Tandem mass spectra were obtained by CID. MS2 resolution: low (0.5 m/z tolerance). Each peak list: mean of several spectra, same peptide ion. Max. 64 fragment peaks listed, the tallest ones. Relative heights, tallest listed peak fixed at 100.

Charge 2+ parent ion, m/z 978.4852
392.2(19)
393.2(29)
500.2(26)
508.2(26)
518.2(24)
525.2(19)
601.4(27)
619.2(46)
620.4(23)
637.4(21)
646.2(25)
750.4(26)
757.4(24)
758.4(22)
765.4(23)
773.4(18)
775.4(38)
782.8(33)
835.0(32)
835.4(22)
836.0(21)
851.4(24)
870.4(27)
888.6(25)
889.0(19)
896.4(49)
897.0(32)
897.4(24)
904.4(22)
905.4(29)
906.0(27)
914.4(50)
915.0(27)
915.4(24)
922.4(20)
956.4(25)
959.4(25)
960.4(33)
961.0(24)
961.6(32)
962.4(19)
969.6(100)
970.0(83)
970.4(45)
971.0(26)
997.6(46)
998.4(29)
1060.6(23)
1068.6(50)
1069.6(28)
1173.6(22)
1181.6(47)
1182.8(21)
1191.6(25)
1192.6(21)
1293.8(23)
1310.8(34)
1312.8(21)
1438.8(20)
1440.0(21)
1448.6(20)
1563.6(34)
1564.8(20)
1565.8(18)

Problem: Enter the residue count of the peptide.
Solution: The peptide has 17 residues.

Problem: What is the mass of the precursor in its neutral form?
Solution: Take the m/z, subtract 1.00728, multiply what remains by 2, and you get 1954.956 Da.

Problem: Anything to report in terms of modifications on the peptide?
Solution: Modifications to report: none.

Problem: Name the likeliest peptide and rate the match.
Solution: SAETEKELATMKEDFVK
Confidence: 0.99
Not ruled out: none in contention

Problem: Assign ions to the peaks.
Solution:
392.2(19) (unassigned)
393.2(29) (y3)
500.2(26) (b5-H2O)
508.2(26) (y4)
518.2(24) (b5)
525.2(19) (unassigned)
601.4(27) (unassigned)
619.2(46) (unassigned)
620.4(23) (unassigned)
637.4(21) (y5)
646.2(25) (b6)
750.4(26) (unassigned)
757.4(24) (b7-H2O)
758.4(22) (unassigned)
765.4(23) (y6)
773.4(18) (unassigned)
775.4(38) (b7)
782.8(33) (unassigned)
835.0(32) (y14++)
835.4(22) (unassigned)
836.0(21) (unassigned)
851.4(24) (unassigned)
870.4(27) (b8-H2O)
888.6(25) (b8)
889.0(19) (unassigned)
896.4(49) (y7)
897.0(32) (unassigned)
897.4(24) (unassigned)
904.4(22) (unassigned)
905.4(29) (unassigned)
906.0(27) (unassigned)
914.4(50) (unassigned)
915.0(27) (unassigned)
915.4(24) (unassigned)
922.4(20) (unassigned)
956.4(25) (unassigned)
959.4(25) (b9)
960.4(33) (unassigned)
961.0(24) (unassigned)
961.6(32) (unassigned)
962.4(19) (unassigned)
969.6(100) (precursor-H2O++)
970.0(83) (unassigned)
970.4(45) (unassigned)
971.0(26) (unassigned)
997.6(46) (y8)
998.4(29) (y8 isotope)
1060.6(23) (b10)
1068.6(50) (y9)
1069.6(28) (y9 isotope)
1173.6(22) (b11-H2O)
1181.6(47) (y10)
1182.8(21) (unassigned)
1191.6(25) (b11)
1192.6(21) (b11 isotope)
1293.8(23) (unassigned)
1310.8(34) (y11)
1312.8(21) (unassigned)
1438.8(20) (y12)
1440.0(21) (y12 isotope)
1448.6(20) (b13)
1563.6(34) (b14)
1564.8(20) (unassigned)
1565.8(18) (unassigned)

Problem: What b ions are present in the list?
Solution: b5, b6, b7, b8, b9, b10, b11, b13 and b14.

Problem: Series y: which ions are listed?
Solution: y3, y4, y5, y6, y7, y8, y9, y10, y11, y12 and y14.

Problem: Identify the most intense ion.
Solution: m/z 969.6 is due to precursor-H2O++, that is, the whole peptide after loss of water.